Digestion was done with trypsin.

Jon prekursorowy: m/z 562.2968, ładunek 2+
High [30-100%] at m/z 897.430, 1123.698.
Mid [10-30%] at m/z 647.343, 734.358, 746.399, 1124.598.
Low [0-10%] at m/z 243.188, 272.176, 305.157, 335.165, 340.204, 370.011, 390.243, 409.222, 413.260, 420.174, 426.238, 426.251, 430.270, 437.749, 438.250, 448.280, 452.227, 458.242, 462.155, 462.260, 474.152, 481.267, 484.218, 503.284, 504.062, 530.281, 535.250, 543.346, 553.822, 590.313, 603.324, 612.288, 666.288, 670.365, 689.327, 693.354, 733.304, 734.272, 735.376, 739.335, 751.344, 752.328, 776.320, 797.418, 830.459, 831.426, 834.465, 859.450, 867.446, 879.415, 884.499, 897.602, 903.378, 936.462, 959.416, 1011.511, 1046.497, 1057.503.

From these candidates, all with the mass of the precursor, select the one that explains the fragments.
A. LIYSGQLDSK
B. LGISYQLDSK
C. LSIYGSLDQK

Which one? A, LIYSGQLDSK. Matched b and y ions stand at 6 for A, 2 for B and 3 for C.

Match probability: 90%
Ions assigned: y4 = 462.260; y5 = 590.313; y6 = 647.343; y7 = 734.358; y8 = 897.430; b3 = 390.243; y8-H2O = 879.415